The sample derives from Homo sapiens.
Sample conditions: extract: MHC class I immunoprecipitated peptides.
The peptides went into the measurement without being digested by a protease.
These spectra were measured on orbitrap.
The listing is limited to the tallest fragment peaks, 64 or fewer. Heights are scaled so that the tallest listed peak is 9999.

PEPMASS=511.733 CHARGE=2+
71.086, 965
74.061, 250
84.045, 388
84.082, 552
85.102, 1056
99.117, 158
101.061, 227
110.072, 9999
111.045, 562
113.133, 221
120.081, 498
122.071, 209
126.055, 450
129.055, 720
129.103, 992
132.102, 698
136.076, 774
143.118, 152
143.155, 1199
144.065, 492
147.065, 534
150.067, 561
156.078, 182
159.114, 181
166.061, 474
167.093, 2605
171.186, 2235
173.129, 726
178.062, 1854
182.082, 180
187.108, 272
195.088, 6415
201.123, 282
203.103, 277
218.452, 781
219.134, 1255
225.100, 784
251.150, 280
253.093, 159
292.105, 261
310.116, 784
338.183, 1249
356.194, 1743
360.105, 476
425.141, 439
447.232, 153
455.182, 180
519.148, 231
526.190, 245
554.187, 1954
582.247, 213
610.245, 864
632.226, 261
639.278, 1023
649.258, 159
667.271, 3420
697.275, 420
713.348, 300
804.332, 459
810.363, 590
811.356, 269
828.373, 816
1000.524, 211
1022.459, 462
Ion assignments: y1 +I 132.10, y2 +S 219.13, y3 +H 356.19, y6 +DEI 713.35, y7 +D 828.37, b2 +GH 195.09, b3 +D 310.12, b4 +D 425.14, b5 +E 554.19, b6 +I 667.27, b7 +H 804.33, y2-H2O 201.12, y3-H2O 338.18, y7-H2O 810.36, b3-H2O 292.11, b6-H2O 649.26, a2 167.09, a5 526.19, a6 639.28, precursor 1022.46, internal-HS 225.10, internal-IH 251.15, internal-HD 253.09, internal-DDE 360.11, imm E-H2O 84.05, imm H 110.07
Assignment: GHDDEIHSI [confident]
Calculated mass: 1021.4465 Da
Explained intensity: 64%
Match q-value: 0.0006
Source protein: Gem-associated protein 5 (GEMIN5, Q8TEQ6)
Residues: 193-201
Organism: Homo sapiens
Residues whose order the peaks leave open: G1-H2